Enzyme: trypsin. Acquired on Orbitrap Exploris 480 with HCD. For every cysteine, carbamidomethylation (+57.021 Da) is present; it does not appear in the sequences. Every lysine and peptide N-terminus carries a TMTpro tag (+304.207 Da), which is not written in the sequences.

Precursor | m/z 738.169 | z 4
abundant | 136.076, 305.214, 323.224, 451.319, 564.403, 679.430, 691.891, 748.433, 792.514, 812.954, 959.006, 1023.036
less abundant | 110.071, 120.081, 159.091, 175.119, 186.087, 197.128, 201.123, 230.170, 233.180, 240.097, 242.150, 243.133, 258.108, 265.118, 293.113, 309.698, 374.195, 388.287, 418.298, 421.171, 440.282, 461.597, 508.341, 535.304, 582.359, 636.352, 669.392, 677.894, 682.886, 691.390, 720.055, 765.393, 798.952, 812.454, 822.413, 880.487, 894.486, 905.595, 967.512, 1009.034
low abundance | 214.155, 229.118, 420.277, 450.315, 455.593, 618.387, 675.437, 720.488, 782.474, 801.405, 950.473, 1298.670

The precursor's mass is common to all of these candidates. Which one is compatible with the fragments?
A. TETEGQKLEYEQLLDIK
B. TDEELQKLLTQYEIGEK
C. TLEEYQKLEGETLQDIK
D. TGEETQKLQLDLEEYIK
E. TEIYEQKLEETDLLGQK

TETEGQKLEYEQLLDIK (A).

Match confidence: 99%
Labelled peaks: y1 (451.319), y2 (564.403), y3 (679.430), y4 (792.514), y5 (905.595), b2 (535.304), b3 (636.352), b4 (765.393), b5 (822.413), b6 (950.473), b7++ (691.891), b8++ (748.433), b9++ (812.954), b10++ (894.486), b11++ (959.006), b12++ (1023.036), b7-H2O++ (682.886), int GQ (186.087), int LD-CO (201.123), int QL-CO (214.155), int LD (229.118), int EQ-H2O (240.097), int QL (242.150), int LE (243.133), int EQ (258.108), int EY-CO (265.118), int EY (293.113), int YEQ (421.171), int GQK (618.387), int KLE (675.437), Y immonium (136.076), tag ion (305.214)